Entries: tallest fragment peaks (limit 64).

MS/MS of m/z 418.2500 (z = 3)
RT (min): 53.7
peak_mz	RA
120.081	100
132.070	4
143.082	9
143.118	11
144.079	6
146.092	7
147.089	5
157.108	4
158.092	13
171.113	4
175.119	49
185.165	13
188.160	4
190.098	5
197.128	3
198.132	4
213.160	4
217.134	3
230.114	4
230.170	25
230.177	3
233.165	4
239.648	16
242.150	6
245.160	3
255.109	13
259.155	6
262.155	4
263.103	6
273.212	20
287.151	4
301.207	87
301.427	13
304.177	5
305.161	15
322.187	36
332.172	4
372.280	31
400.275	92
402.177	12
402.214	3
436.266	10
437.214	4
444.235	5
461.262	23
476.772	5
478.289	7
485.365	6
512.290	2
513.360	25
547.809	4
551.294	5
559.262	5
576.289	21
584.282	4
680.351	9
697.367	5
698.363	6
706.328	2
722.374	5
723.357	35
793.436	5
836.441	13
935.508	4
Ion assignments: 120.081 [immonium F]; 157.108 [y1-H2O]; 158.092 [y1-NH3]; 175.119 [y1]; 185.165 [int. VI-CO]; 213.160 [int. VI]; 230.170 [cleaved tag]; 239.648 [y3²⁺]; 263.103 [int. FD]; 273.212 [a1]; 301.207 [b1]; 304.177 [y2-H2O]; 305.161 [y2-NH3]; 322.187 [y2]; 372.280 [a2]; 400.275 [b2]; 461.262 [y3-NH3]; 476.772 [y7²⁺]; 478.289 [y3]; 485.365 [a3]; 513.360 [b3]; 576.289 [y4-NH3]; 722.374 [y5-H2O]; 723.357 [y5-NH3]; 836.441 [y6-NH3]; 935.508 [y7-NH3]
Match: [+229.1629]-AVIFDRFR (firm)
PTMs: a TMT 6/10/11-plex tag on the N-terminus
Formula: C56[13C]4H94N15[15N]O13
Calculated mass: 1251.7291 Da
Matched intensity: 76%
Protein's organism: Mus musculus
Observed mass: 1251.728 Da
Order not fixed by the main ion series: F4-D5

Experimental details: The sample was taken from Mus musculus. Recorded for this sample: run type: fraction series; material: hippocampus; time: 12 months of age; extract: RIPA-insoluble fraction (8 M urea, 2% SDS); tmt mix: wild type and N40K transgenic; fraction: 30. Digestion: trypsin. For these measurements the instrument was Q Exactive HF and fragmentation was done by HCD.